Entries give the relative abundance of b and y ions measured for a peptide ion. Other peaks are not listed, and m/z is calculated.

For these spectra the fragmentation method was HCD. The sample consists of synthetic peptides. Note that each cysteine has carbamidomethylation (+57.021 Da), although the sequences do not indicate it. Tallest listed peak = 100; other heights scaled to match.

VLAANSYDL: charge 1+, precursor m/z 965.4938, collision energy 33
[132.102, 2] = y1
[213.160, 92] = b2
[247.129, 19] = y2
[284.197, 100] = b3
[355.234, 19] = b4
[410.192, 14] = y3
[469.277, 11] = b5
[497.224, 3] = y4
[556.309, 11] = b6
[611.267, 3] = y5
[834.399, 2] = b8

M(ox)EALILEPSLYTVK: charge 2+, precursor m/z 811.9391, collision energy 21
[147.113, 3] = y1
[246.181, 2] = y2
[277.085, 34] = b2
[347.229, 6] = y3
[348.122, 58] = b3
[461.206, 72] = b4
[510.292, 8] = y4
[574.291, 69] = b5
[581.840, 1] = y10++
[623.376, 5] = y5
[673.900, 1] = y12++
[687.375, 27] = b6
[710.408, 1] = y6
[807.461, 71] = y7
[816.417, 31] = b7
[936.504, 52] = y8
[1000.502, 1] = b9
[1049.588, 100] = y9
[1113.586, 1] = b10
[1162.672, 56] = y10
[1275.756, 26] = y11
[1346.793, 11] = y12
[1377.697, 1] = b12
[1475.836, 1] = y13
[1476.766, 1] = b13

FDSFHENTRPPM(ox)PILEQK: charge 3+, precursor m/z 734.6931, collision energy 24
[147.113, 46] = y1
[263.103, 15] = b2
[275.171, 51] = y2
[350.135, 17] = b3
[534.792, 9] = y9++
[567.752, 20] = b9++
[634.262, 27] = b5
[720.387, 59] = y12++
[738.322, 26] = b12++
[763.305, 20] = b6
[784.909, 69] = y13++
[843.391, 23] = b14++
[853.438, 53] = y14++
[899.933, 30] = b15++
[964.454, 100] = b16++
[970.488, 8] = y16++
[1028.483, 44] = b17++
[1134.496, 14] = b9

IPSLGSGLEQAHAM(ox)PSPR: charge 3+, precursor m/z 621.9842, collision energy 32
[175.119, 15] = y1
[211.144, 29] = b2
[272.172, 6] = y2
[298.176, 28] = b3
[406.198, 16] = y7++
[411.260, 4] = b4
[456.257, 47] = y4
[570.267, 12] = y10++
[595.812, 4] = b12++
[603.292, 15] = y5
[612.335, 5] = b7
[626.809, 7] = y11++
[655.320, 28] = y12++
[674.329, 27] = y6
[698.836, 28] = y13++
[704.848, 7] = b14++
[727.346, 100] = y14++
[783.888, 51] = y15++
[811.388, 28] = y7
[827.404, 74] = y16++
[875.931, 27] = y17++
[882.425, 17] = y8
[1010.484, 9] = y9
[1053.557, 4] = b11
[1139.526, 10] = y10
[1453.685, 4] = y14

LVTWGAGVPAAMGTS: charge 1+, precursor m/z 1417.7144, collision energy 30
[207.098, 2] = y2
[213.160, 3] = b2
[264.119, 2] = y3
[314.207, 4] = b3
[395.159, 6] = y4
[466.197, 7] = y5
[557.308, 3] = b5
[628.345, 3] = b6
[634.286, 100] = y7
[685.367, 21] = b7
[733.355, 4] = y8
[784.435, 10] = b8
[918.435, 3] = y11

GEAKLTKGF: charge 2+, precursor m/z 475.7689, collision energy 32
[166.086, 54] = y1
[187.071, 100] = b2
[223.108, 66] = y2
[258.108, 16] = b3
[347.218, 32] = y6++
[351.203, 51] = y3
[364.719, 5] = b7++
[382.737, 88] = y7++
[386.203, 12] = b4
[393.229, 20] = b8++
[447.258, 8] = y8++
[452.250, 58] = y4
[499.287, 39] = b5
[565.334, 98] = y5
[600.335, 31] = b6
[693.429, 50] = y6
[728.430, 14] = b7
[764.466, 56] = y7
[785.452, 13] = b8

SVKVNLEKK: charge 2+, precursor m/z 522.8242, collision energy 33
[147.113, 100] = y1
[187.108, 23] = b2
[275.208, 14] = y2
[429.774, 30] = y7++
[631.377, 14] = y5
[730.446, 32] = y6
[858.541, 33] = y7

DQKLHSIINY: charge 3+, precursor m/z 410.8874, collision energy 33
[182.081, 100] = y1
[244.093, 38] = b2
[311.669, 24] = b5++
[355.185, 75] = b6++
[372.188, 4] = b3
[411.727, 33] = b7++
[468.269, 6] = b8++
[485.272, 9] = b4
[622.331, 17] = b5
[709.363, 57] = b6
[822.447, 30] = b7

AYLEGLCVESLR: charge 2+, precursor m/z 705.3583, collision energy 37
[175.119, 29] = y1
[235.108, 100] = b2
[288.203, 7] = y2
[348.192, 13] = b3
[375.235, 30] = y3
[382.192, 3] = y6++
[438.734, 1] = y7++
[477.234, 1] = b4
[504.278, 25] = y4
[534.256, 2] = b5
[603.346, 23] = y5
[763.377, 54] = y6
[876.461, 16] = y7
[933.482, 93] = y8
[1062.525, 65] = y9
[1175.609, 27] = y10
[1338.672, 1] = y11

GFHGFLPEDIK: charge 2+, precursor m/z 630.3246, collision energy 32
[147.113, 55] = y1
[205.097, 3] = b2
[260.197, 88] = y2
[342.156, 44] = b3
[375.224, 16] = y3
[378.695, 3] = b7++
[399.178, 24] = b4
[443.216, 2] = b8++
[500.730, 3] = b9++
[504.266, 4] = y4
[528.280, 100] = y9++
[546.246, 35] = b5
[601.319, 79] = y5
[601.814, 4] = y10++
[659.330, 65] = b6
[714.403, 20] = y6
[756.383, 2] = b7
[861.472, 18] = y7
[885.425, 4] = b8
[918.493, 85] = y8
[1000.452, 35] = b9
[1055.552, 7] = y9
[1113.536, 7] = b10

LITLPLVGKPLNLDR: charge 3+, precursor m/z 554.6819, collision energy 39
[175.119, 25] = y1
[227.175, 30] = b2
[290.146, 2] = y2
[328.223, 15] = b3
[364.208, 5] = y6++
[403.230, 3] = y3
[428.256, 3] = y7++
[441.307, 1] = b4
[456.767, 4] = y8++
[506.301, 12] = y9++
[517.273, 6] = y4
[562.843, 8] = y10++
[611.369, 31] = y11++
[630.357, 5] = y5
[667.911, 2] = y12++
[727.410, 100] = y6
[855.505, 9] = y7
[912.526, 60] = y8
[1011.595, 33] = y9
[1124.679, 8] = y10
[1221.731, 17] = y11